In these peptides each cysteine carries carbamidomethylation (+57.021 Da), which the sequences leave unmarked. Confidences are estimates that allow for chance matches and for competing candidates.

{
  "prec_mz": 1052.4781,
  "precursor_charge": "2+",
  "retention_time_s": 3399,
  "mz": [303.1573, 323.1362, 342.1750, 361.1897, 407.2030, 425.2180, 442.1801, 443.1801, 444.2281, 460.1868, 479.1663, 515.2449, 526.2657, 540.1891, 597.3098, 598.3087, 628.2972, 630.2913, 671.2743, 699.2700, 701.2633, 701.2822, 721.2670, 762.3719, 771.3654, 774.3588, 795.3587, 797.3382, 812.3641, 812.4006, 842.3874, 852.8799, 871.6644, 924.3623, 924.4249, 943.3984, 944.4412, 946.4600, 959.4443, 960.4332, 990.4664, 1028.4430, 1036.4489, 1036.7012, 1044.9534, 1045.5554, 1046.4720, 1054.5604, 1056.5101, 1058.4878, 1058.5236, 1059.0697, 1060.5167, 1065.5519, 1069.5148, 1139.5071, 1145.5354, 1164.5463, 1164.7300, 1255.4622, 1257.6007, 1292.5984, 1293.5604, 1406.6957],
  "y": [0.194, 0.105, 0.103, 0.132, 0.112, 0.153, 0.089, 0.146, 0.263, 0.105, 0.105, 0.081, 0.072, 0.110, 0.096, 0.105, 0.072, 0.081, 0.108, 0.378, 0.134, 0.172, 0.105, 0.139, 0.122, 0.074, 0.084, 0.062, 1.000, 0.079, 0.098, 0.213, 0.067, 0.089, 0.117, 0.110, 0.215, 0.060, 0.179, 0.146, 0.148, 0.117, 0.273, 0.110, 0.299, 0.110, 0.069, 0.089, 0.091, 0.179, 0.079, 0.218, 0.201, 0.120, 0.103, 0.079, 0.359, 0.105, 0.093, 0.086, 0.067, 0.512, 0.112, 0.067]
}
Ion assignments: y3 +MFK (425.2180), y4 +T (526.2657), y5 +A (597.3098), y8 +PSY (944.4412), y9 +N (1058.4878), y10 +S (1145.5354), y11 +F (1292.5984), b6 (699.2700), b7 +I (812.3641), b8 +F (959.4443), b9 +S (1046.4720), b9-H2O (1028.4430), internal NNI (342.1750)
Peptide candidates: {"(-17.03)-QEMVNNIFSNPSYATMFK": 0.90}
Modified residues: cyclisation to pyroglutamate on the N-terminus | Molecular formula: C94H138N22O29S2 | Monoisotopic mass: 2102.9441 Da | Backbone bonds with an ion: 8 of 17 | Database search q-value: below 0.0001

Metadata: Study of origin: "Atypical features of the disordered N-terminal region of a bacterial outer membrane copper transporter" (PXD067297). Sample source (organism): Caulobacter vibrioides NA1000. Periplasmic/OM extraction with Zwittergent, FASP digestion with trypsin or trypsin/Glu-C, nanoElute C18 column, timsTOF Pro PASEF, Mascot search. Experimental condition: strain: NA1000; medium: PYE. Cleavage enzyme: trypsin. Acquisition instrument: timsTOF Pro.